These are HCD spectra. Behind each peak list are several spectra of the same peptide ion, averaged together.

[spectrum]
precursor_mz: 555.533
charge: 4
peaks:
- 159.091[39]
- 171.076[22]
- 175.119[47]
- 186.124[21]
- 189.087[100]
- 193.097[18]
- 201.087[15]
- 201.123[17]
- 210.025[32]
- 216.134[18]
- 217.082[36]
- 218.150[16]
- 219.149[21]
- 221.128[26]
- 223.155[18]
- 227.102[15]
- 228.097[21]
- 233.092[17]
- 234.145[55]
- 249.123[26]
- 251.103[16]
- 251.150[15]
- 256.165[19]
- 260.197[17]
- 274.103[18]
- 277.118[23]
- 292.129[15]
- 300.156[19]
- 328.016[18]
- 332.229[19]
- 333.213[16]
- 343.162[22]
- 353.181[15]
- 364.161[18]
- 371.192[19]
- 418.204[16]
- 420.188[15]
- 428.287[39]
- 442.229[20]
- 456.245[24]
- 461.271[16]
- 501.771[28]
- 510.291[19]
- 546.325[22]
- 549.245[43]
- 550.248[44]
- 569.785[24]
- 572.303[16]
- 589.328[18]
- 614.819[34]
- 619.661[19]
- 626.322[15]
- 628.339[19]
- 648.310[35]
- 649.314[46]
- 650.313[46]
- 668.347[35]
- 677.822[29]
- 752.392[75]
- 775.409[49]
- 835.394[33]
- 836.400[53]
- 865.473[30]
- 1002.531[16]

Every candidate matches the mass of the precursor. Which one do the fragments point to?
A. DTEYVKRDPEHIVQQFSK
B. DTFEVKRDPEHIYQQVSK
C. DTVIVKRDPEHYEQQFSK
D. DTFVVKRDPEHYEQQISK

Choice B (DTFEVKRDPEHIYQQVSK). Ion matches (b and y): 3 for A, 12 for B, 3 for C and 5 for D.

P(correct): 99%
Ion assignments: a2 = 189.087; y2-H2O = 216.134; b2 = 217.082; y2 = 234.145; y3 = 333.213; internal PEH = 364.161; internal YQQ = 420.188; y4 = 461.271; y8^2 = 501.771; y5-NH3 = 572.303; y5 = 589.328; y10^2 = 614.819; y16^3 = 668.347; b11^2 = 677.822; y6 = 752.392; y7 = 865.473; y8 = 1002.531